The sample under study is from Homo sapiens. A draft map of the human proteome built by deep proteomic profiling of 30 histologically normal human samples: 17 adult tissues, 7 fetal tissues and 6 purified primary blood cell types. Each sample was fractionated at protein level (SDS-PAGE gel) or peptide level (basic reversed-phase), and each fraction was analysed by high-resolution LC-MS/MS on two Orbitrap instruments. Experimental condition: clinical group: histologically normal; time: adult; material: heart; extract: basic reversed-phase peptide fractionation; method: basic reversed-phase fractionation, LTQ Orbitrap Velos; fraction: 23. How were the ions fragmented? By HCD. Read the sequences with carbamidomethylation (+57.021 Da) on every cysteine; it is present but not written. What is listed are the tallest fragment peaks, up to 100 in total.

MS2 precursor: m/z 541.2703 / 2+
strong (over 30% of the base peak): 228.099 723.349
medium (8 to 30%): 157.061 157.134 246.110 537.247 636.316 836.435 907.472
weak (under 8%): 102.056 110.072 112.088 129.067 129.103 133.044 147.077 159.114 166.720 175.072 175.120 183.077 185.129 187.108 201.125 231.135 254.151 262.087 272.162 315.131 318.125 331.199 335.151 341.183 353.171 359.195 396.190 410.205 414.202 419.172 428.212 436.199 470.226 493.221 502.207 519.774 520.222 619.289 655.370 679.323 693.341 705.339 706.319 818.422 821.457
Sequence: SSAISVTTCR (confidence 0.99)
PTMs: only the fixed ones; Theoretical neutral mass: 1080.5234 Da; Precursor error: +2.5 ppm; Intensity explained: 92%; Measured neutral mass: 1080.526 Da; Order not fixed by the main ion series: none
Fragment assignments: y1 175.120 | y2 335.151 | y3 436.199 | y4 537.247 | y5 636.316 | y6 723.349 | y7 836.435 | y8 907.472 | b2 175.072 | b3 246.110 | b4 359.195 | y2-NH3 318.125 | y3-NH3 419.172 | y4-NH3 520.222 | y5-NH3 619.289 | y6-H2O 705.339 | y6-NH3 706.319 | y6-H2O 2+ 353.171 | y7-H2O 818.422 | y7-NH3 2+ 410.205 | b2-H2O 157.061 | b3-H2O 228.099 | b4-H2O 341.183 | b5-H2O 428.212 | a2 147.077 | a4 331.199 | internal AI-CO 157.134 | internal SV-CO 159.114 | internal AI 185.129 | internal SV 187.108 | internal IS 201.125 | internal SAI-H2O 254.151 | internal TC 262.087 | internal SAI 272.162 | R-NH3 immonium 112.088 | C(cam) immonium 133.044